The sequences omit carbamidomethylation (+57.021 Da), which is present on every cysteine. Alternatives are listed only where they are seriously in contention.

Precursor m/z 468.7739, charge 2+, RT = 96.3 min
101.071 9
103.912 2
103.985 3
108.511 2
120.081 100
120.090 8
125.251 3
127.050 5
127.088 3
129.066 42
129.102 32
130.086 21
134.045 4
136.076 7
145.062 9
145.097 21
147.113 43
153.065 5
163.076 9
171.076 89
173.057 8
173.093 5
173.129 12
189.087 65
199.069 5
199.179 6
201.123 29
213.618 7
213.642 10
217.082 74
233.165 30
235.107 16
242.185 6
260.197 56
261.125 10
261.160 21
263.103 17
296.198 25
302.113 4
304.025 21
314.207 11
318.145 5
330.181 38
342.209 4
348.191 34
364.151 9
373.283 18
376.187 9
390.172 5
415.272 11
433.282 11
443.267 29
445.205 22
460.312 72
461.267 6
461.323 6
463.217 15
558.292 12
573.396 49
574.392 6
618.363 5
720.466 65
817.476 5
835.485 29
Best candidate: TDFISIIK
Certainty: very high, 99%
Molecular formula: C44H73N9O13; Theoretical neutral mass: 935.5328 Da; Mass error: +0.5 ppm; Backbone bonds with an ion: 7 of 7; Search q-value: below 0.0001; Taxon: Helicobacter cinaedi
Interpreted peaks:
m/z 120.081: imm(F)
m/z 129.102: y1-H2O
m/z 130.086: y1-NH3
m/z 147.113: y1
m/z 173.129: internal IS-CO
m/z 189.087: a2
m/z 199.069: b2-H2O
m/z 201.123: internal IS
m/z 217.082: b2
m/z 233.165: internal FI-CO
m/z 235.107: internal DF-CO
m/z 242.185: y2-H2O
m/z 260.197: y2
m/z 261.160: internal FI
m/z 263.103: internal DF
m/z 296.198: internal ISI-H2O
m/z 314.207: internal ISI
m/z 330.181: internal FIS-H2O
m/z 348.191: internal FIS
m/z 364.151: b3
m/z 373.283: y3
m/z 376.187: internal DFI
m/z 460.312: y4
m/z 463.217: internal DFIS
m/z 573.396: y5
m/z 720.466: y6
m/z 817.476: y7-H2O
m/z 835.485: y7

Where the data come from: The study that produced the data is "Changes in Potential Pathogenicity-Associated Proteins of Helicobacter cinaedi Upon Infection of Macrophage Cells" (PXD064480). The material is from Helicobacter cinaedi CCUG 18818 = ATCC BAA-847. The sample: strain: ATCC BAA-847. The protein sample was treated with trypsin for digestion. Mass spectrometer used: Q Exactive HF.